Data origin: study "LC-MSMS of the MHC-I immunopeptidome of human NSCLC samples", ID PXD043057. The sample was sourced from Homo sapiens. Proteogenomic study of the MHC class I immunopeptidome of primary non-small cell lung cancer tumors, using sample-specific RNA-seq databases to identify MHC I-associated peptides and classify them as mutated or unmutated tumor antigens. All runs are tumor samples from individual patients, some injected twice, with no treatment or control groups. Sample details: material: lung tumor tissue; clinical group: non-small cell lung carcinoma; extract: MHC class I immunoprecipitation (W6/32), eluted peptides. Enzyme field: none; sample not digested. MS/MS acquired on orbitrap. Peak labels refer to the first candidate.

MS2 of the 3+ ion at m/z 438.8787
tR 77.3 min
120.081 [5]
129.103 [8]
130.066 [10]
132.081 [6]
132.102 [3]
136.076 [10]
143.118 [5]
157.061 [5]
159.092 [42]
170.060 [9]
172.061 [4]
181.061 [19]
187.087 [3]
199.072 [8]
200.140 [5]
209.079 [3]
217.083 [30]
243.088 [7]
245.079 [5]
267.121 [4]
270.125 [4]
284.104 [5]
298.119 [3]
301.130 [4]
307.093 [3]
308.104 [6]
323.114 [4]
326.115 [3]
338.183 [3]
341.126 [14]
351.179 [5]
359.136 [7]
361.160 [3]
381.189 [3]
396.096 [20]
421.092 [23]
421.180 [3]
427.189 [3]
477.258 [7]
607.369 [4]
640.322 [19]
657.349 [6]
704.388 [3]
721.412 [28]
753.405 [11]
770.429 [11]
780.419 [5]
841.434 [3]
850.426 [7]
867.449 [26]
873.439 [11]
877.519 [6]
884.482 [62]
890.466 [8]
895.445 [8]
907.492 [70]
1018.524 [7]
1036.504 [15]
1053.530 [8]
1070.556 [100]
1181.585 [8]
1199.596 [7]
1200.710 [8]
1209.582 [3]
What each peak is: 338.183 [y2+]; 657.349 [y4+]; 770.429 [y5+]; 884.482 [y6+]; 1070.556 [y7+]; 1199.596 [y8+]; 245.079 [b2+]; 477.258 [y3-NH3+]; 640.322 [y4-NH3+]; 753.405 [y5-NH3+]; 867.449 [y6-NH3+]; 1053.530 [y7-NH3+]; 1181.585 [y8-H2O+]; 217.083 [a2+]; 301.130 [WN internal]; 136.076 [Y immonium]; 159.092 [W immonium]
Likeliest peptide: DEWNIYRRY
Probability correct: 99%
Intensity explained: 48%
Bonds covered: 6 of 8
Source protein: Sorting nexin-29 (SNX29, Q8TEQ0)
Stretches of unproven order: Y6-R7, R8-Y9